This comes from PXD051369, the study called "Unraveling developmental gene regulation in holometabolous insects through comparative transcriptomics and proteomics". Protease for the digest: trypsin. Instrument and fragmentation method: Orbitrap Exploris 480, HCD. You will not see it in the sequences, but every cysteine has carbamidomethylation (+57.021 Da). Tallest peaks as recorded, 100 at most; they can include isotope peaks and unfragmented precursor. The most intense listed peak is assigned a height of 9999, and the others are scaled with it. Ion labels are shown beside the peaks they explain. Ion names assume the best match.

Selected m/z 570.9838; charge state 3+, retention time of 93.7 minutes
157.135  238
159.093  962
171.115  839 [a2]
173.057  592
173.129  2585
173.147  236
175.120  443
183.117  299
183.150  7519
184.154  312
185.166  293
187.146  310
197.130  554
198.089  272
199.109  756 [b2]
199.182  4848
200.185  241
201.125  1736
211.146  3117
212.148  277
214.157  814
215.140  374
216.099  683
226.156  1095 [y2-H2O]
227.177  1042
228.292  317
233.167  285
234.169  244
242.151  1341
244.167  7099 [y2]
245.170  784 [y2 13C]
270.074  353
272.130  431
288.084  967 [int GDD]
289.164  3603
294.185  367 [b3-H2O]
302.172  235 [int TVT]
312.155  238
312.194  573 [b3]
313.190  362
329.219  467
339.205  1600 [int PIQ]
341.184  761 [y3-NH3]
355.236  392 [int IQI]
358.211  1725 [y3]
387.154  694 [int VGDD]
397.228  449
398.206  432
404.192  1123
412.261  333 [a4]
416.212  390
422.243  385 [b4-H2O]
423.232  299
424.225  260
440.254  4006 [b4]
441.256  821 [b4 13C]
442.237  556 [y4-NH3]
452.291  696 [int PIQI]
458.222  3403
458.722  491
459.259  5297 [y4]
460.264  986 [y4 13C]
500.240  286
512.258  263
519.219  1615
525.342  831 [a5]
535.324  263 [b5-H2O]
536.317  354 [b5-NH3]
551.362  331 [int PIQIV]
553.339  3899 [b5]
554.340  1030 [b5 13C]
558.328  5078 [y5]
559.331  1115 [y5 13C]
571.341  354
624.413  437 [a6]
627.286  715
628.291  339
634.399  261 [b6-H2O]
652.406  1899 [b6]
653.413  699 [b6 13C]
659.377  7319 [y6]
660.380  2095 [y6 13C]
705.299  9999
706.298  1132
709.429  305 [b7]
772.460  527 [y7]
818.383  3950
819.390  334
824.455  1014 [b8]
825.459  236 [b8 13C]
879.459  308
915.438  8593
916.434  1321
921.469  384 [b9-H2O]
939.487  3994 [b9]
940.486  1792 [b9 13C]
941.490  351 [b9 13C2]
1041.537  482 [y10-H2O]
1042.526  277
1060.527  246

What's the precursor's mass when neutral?
1709.930 Da, where the mass equals 3 times (m/z − 1.00728).

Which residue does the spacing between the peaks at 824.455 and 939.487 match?
The spacing of 115.032 matches aspartate (D), whose residue mass is 115.027.

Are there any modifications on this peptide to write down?
Negative.

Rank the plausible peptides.
TPIQIVGDDLTVTNPK, probability 0.99
Probable co-eluting peptide: LIPLWDDNR (2+), giving 175.120 -> y1; 227.177 -> b2; 289.164 -> y2; 404.192 -> y3; 519.219 -> y4; 705.299 -> y5; 818.383 -> y6; 915.438 -> y7